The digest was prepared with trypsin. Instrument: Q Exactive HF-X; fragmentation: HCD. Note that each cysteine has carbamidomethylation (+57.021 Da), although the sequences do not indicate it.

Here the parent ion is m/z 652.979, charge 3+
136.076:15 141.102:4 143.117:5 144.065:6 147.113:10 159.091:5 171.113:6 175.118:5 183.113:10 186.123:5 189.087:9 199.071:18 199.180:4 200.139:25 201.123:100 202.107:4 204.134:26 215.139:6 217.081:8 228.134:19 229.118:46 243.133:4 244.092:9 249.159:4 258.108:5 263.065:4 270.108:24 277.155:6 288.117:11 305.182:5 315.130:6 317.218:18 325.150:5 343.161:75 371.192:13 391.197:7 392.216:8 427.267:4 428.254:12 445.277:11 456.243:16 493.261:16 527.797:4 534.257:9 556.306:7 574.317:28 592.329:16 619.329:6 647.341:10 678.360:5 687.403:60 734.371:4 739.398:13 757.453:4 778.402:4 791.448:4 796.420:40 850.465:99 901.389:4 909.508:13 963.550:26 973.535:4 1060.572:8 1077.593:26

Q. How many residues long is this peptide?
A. Residue count: 19.

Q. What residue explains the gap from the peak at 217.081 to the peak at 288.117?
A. The gap equals 71.036 and corresponds to alanine (A), which has a residue mass of 71.037.

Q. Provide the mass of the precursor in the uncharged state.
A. 1955.915 Da, found by subtracting 1.00728 from the m/z and multiplying the difference by 3.

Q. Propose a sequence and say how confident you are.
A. DTAINEAADM[Oxidation]LGFVTSGTK, 0.98

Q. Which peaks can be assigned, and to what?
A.
* 147.113 = y(1)
* 189.087 = a(2)
* 199.071 = b(2)-H2O
* 217.081 = b(2)
* 258.108 = internal AAD
* 270.108 = b(3)-H2O
* 288.117 = b(3)
* 305.182 = y(3)
* 315.130 = internal NEA
* 392.216 = y(4)
* 493.261 = y(5)
* 574.317 = y(6)-H2O
* 592.329 = y(6)
* 739.398 = y(7)
* 778.402 = y(8)-H2O
* 796.420 = y(8)
* 901.389 = b(9)
* 909.508 = y(9)

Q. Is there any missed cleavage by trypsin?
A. The peptide contains none.

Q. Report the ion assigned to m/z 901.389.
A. The ion at m/z 901.389 is b(9), corresponding to the first 9 residues (DTAINEAAD), charge 1+.

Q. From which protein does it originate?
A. Profilin (PFN1, D8LT76), residues 56 to 74.

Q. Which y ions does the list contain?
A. y1, y3, y4, y5, y6, y7, y8 and y9.